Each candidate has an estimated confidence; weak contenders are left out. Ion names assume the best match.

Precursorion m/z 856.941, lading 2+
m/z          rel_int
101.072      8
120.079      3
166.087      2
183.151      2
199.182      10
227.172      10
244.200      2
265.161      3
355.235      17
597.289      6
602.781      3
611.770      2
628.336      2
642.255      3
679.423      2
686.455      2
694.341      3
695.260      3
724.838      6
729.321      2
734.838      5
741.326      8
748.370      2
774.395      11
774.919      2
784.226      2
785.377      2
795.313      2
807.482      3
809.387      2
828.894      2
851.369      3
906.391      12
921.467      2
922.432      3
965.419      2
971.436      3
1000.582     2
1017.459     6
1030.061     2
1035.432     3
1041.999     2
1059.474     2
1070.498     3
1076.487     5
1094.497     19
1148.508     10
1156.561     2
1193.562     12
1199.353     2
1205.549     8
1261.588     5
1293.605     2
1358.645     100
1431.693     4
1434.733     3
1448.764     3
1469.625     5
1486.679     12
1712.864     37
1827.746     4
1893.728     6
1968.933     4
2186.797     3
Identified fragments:
- y11, 1358.645
- precursor, 1712.864
- b3, 355.235
- y12, 1486.679
- y7, 906.391
- b13(2+), 774.395
- y9, 1148.508
- a2, 199.182
- b2, 227.172
- int(PDHYEV), 741.326
- imm(Q), 101.072
- y12-H2O(2+), 734.838
- y10, 1261.588
- b12-NH3, 1431.693
- imm(F), 120.079
- b7, 807.482
- int(PDHYE), 642.255
- y1, 166.087
- b6, 679.423
Top candidate: LLQPINQPDHYEVF, probability 99%
Modifications: none
Chemical formula: C80H117N19O23
Calculated monoisotopic mass: 1711.8570 Da
Cleavages seen: 7 of 13
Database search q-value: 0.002
Termini: one end was not made by the enzyme
Order not fixed by the main ion series: P8-V13

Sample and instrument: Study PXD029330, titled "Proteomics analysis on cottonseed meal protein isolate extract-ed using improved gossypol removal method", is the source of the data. The origin of the sample is Gossypium hirsutum. Sample conditions: material: cottonseed meal protein isolate; treatment: gossypol removal (phosphoric acid in ethanol). Cleavage enzyme: trypsin. Spectrometer: TripleTOF 6600.